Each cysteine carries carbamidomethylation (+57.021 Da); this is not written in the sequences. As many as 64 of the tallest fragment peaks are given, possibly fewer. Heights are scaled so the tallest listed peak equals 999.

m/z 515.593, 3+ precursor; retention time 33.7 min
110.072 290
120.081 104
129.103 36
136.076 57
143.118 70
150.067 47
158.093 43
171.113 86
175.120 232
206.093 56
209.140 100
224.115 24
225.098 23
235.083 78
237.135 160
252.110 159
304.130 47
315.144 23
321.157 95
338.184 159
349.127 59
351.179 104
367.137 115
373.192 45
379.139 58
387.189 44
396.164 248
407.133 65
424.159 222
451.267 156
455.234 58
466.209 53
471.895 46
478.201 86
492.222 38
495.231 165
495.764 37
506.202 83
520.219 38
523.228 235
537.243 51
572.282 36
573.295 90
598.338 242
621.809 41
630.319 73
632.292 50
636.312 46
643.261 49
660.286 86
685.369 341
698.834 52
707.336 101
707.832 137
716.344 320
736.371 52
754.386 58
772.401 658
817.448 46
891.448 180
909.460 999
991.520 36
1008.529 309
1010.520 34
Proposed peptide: LGDNHVHSSFIYR
Probability correct: 99%
Formula: C69H101N21O20
Monoisotopic mass: 1543.7532 Da
From protein: Bone morphogenetic protein 5 (BMP5, P22003)
Order taken from the database: none
Explained peaks: 110.072 = imm. H, 120.081 = imm. F, 136.076 = imm. Y, 143.118 = a2, 158.093 = y1-NH3, 171.113 = b2, 175.120 = y1, 209.140 = int. HV-CO, 224.115 = int. NH-CO, 225.098 = int. HS, 237.135 = int. HV, 252.110 = int. NH, 321.157 = y2-NH3, 338.184 = y2, 351.179 = int. NHV, 367.137 = int. DNH, 387.189 = b7^2, 424.159 = int. GDNH, 451.267 = y3, 455.234 = y7^2, 466.209 = int. DNHV, 495.764 = y8-H2O^2, 520.219 = b5-NH3, 537.243 = b5, 573.295 = y9^2, 598.338 = y4, 621.809 = y10-NH3^2, 630.319 = y10^2, 636.312 = b6, 685.369 = y5, 707.336 = y12-H2O^2, 707.832 = y12-NH3^2, 716.344 = y12^2, 754.386 = y6-H2O, 772.401 = y6, 891.448 = y7-H2O, 909.460 = y7, 1008.529 = y8

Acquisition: organism=Homo sapiens. Fragmented using HCD.